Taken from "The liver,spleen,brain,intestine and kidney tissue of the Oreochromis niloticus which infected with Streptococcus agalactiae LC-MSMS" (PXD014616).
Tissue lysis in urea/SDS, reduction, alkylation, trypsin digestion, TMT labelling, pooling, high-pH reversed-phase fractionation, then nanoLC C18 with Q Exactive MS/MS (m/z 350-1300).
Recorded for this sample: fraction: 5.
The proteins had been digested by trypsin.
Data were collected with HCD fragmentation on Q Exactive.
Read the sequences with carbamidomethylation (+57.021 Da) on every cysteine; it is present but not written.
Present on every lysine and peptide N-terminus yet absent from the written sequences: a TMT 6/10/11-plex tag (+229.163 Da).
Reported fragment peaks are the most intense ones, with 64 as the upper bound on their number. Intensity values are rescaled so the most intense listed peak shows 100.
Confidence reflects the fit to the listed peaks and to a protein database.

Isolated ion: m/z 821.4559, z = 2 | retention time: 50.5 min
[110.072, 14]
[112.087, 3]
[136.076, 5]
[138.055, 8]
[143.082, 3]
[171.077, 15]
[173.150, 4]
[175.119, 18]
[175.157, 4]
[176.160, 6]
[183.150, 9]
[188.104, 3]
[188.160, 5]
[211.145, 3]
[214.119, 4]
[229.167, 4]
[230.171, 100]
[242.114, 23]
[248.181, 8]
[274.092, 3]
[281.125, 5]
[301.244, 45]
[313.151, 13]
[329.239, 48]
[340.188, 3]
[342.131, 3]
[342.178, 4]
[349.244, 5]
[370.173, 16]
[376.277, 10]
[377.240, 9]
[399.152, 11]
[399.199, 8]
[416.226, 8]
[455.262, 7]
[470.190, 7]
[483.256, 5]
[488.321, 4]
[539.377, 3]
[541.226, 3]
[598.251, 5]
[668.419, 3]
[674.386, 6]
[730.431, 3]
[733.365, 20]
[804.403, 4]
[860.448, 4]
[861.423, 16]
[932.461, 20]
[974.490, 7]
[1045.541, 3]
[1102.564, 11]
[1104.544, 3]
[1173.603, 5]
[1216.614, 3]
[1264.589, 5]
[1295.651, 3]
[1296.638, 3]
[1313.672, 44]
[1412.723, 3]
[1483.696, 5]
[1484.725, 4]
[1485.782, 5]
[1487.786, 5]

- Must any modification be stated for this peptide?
  No, nothing to report.

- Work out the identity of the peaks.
  112.087 immonium R-NH3 | 175.119 y1 | 230.171 whole tag | 301.244 a1 | 329.239 b1 | 340.188 int PIE | 488.321 y4 | 539.377 b3 | 668.419 b4 | 674.386 y6 | 860.448 y8 | 974.490 y9 | 1216.614 y11 | 1295.651 y12-H2O | 1296.638 y12-NH3 | 1313.672 y12

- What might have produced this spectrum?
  {"VPIENGEGEVTLR": 0.99}